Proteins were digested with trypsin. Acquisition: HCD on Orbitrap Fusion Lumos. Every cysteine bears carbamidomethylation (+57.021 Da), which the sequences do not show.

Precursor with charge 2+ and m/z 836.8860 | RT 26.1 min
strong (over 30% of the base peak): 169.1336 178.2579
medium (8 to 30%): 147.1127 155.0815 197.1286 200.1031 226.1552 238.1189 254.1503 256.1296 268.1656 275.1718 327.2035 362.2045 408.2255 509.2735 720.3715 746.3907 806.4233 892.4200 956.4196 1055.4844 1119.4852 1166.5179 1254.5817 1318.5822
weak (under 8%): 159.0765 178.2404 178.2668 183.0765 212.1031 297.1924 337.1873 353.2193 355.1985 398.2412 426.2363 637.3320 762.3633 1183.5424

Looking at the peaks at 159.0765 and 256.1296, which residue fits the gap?
Here the gap is 97.0531, a match for proline (P) with its residue mass of 97.0528.

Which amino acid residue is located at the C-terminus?
K = lysine.

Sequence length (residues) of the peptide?
Peptide length = 16 residues.

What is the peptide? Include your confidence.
{"TGPVAQYGDM(+15.99)QFSGAK": 0.99}

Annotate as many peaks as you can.
147.1127 y1
275.1718 y3
362.2045 y4
509.2735 y5
637.3320 y6
956.4196 y9
1119.4852 y10
1318.5822 y12
159.0765 b2
256.1296 b3
355.1985 b4
426.2363 b5
720.3715 y7-CH4SO
892.4200 y9-CH4SO
1055.4844 y10-CH4SO
1183.5424 y11-CH4SO
1254.5817 y12-CH4SO
238.1189 b3-H2O
337.1873 b4-H2O
408.2255 b5-H2O
327.2035 a4
398.2412 a5
254.1503 internal GPV
268.1656 internal PVA

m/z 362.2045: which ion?
At m/z 362.2045 the ion is y4, which denotes the last 4 residues (SGAK), charge 1+.

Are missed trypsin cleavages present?
No missed sites.